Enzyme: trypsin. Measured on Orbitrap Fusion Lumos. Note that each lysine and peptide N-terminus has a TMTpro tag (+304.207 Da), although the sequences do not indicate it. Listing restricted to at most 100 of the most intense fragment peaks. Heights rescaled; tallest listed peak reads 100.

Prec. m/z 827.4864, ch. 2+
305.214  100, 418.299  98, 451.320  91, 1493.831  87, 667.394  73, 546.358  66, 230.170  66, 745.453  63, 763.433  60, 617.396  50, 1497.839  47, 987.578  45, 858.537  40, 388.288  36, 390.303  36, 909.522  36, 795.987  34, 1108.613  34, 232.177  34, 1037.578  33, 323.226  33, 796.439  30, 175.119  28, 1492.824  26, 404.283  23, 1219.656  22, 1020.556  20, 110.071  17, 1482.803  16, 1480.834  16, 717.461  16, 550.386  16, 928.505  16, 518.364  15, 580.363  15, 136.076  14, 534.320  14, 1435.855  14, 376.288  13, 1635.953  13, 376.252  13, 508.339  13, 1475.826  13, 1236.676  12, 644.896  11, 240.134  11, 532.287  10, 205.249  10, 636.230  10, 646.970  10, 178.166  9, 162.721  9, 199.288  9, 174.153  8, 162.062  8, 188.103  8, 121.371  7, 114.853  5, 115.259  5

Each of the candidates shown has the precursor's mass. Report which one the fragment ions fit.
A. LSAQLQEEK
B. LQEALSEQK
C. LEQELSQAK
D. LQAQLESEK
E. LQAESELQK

LQAQLESEK (D). Per candidate, the matched b and y ions number 4 for A, 5 for B, 3 for C, 14 for D and 7 for E.

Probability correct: 0.99
Matched peaks:
ion	m/z
intact tag	305.214
a1	390.303
b1	418.299
y1	451.320
a2	518.364
b2	546.358
y2	580.363
b3	617.396
y3	667.394
a4	717.461
b4	745.453
y4	796.439
b5	858.537
y5	909.522
b6	987.578
y6-NH3	1020.556
y6	1037.578
y7	1108.613
y8-NH3	1219.656
y8	1236.676